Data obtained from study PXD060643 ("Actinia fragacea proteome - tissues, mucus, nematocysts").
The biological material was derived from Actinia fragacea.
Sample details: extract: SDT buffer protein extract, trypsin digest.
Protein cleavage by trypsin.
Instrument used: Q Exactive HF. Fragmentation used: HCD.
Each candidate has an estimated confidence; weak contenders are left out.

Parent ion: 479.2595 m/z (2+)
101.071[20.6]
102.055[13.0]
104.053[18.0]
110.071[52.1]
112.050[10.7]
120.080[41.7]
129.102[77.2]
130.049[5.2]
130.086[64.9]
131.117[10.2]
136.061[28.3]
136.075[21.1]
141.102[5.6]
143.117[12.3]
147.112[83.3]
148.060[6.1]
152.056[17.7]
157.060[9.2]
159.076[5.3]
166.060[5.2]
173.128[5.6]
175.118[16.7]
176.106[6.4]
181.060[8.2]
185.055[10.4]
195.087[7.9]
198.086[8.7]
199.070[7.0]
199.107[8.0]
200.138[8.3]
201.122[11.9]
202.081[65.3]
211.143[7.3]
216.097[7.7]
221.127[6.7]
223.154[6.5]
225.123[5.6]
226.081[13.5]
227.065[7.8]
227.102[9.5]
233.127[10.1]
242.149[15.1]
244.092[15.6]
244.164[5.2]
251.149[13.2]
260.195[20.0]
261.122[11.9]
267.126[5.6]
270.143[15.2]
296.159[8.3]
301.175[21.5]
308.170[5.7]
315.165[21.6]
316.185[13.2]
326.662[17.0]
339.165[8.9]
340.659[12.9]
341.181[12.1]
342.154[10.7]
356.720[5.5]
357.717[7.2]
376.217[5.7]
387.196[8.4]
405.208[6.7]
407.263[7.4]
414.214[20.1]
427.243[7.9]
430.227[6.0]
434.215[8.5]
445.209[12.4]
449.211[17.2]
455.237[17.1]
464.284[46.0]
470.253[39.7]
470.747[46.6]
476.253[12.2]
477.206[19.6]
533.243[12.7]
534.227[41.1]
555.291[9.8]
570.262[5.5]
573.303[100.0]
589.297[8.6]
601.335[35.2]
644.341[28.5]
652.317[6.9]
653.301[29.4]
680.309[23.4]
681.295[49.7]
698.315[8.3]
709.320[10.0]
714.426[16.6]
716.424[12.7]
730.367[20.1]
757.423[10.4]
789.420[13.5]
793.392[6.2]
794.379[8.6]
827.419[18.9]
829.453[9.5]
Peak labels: 147.11 -> y1 +K, 260.20 -> y2 +I, 407.26 -> y3 +F, 464.28 -> y4 +G, 301.18 -> y5^2 +H, 714.43 -> y6 +L, 357.72 -> y6^2, 829.45 -> y7 +D, 244.09 -> b2 +QD, 698.32 -> b6, 129.10 -> y1-18, 130.09 -> y1-17, 226.08 -> b2-18, 227.07 -> b2-17, 339.17 -> b3-18, 477.21 -> b4-17, 533.24 -> b5-18, 534.23 -> b5-17, 267.13 -> b5-18^2, 680.31 -> b6-18, 681.30 -> b6-17, 340.66 -> b6-18^2, 793.39 -> b7-18, 794.38 -> b7-17, 101.07 -> a1, 216.10 -> a2, 470.25 -> precursor-18^2, 470.75 -> precursor-17^2, 195.09 -> HG internal, 223.15 -> LH-28 internal, 251.15 -> LH internal, 308.17 -> LHG internal, 342.15 -> HGF internal, 455.24 -> LHGF internal, 110.07 -> imm H, 120.08 -> imm F
Proposed sequence: QDLHGFIK [very high, 99%]
Formula: C44H68N12O12 | Calculated monoisotopic mass: 956.5080 Da | Error: -3.7 ppm | Intensity explained: 49% | Bonds covered: 7 of 7 | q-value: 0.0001 | Protein: Complement component 1 Q subcomponent-binding protein, mitochondrial-like (LOC116287896, A0A6P8H4V5) | Neutral mass: 956.504 Da | Peptide ends: one end was not made by the enzyme | Residues whose order the peaks leave open: none